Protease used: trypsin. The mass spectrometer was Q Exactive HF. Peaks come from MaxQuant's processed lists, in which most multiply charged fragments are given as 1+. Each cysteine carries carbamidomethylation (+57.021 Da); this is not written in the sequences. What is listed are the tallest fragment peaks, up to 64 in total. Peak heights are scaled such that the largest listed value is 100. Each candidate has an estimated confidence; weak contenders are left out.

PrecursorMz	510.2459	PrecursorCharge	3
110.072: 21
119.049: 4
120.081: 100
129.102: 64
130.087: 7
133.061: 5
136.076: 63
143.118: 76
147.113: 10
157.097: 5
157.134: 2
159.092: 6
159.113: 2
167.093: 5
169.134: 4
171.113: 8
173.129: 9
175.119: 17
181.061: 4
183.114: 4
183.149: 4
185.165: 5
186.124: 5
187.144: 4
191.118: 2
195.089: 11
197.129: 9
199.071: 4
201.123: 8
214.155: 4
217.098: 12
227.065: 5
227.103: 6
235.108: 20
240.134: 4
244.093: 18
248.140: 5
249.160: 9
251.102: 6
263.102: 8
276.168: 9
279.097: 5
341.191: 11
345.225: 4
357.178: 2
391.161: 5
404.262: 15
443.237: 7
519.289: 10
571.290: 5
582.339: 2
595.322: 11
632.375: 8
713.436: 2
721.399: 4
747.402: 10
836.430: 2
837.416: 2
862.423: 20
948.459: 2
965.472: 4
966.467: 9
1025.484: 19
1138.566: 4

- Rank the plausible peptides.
  FDQLYDDLDKTR
Match probability: 99%

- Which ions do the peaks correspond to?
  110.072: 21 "?"
119.049: 4 "?"
120.081: 100 "imm F"
129.102: 64 "?"
130.087: 7 "?"
133.061: 5 "?"
136.076: 63 "imm Y"
143.118: 76 "?"
147.113: 10 "?"
157.097: 5 "?"
157.134: 2 "?"
159.092: 6 "?"
159.113: 2 "?"
167.093: 5 "?"
169.134: 4 "?"
171.113: 8 "?"
173.129: 9 "?"
175.119: 17 "y1"
181.061: 4 "?"
183.114: 4 "?"
183.149: 4 "?"
185.165: 5 "?"
186.124: 5 "?"
187.144: 4 "?"
191.118: 2 "?"
195.089: 11 "?"
197.129: 9 "?"
199.071: 4 "?"
201.123: 8 "?"
214.155: 4 "?"
217.098: 12 "?"
227.065: 5 "?"
227.103: 6 "?"
235.108: 20 "a2"
240.134: 4 "?"
244.093: 18 "internal-DQ"
248.140: 5 "?"
249.160: 9 "?"
251.102: 6 "internal-YD-CO"
263.102: 8 "b2"
276.168: 9 "y2"
279.097: 5 "internal-YD"
341.191: 11 "?"
345.225: 4 "?"
357.178: 2 "internal-DQL"
391.161: 5 "b3"
404.262: 15 "y3"
443.237: 7 "?"
519.289: 10 "y4"
571.290: 5 "?"
582.339: 2 "?"
595.322: 11 "?"
632.375: 8 "y5"
713.436: 2 "?"
721.399: 4 "?"
747.402: 10 "y6"
836.430: 2 "?"
837.416: 2 "?"
862.423: 20 "y7"
948.459: 2 "?"
965.472: 4 "?"
966.467: 9 "?"
1025.484: 19 "y8"
1138.566: 4 "y9"

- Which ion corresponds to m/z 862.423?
  m/z 862.423 = y7; the last 7 residues (DDLDKTR), charge 1+.

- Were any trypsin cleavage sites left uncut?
  The number of missed sites is 1: after K10.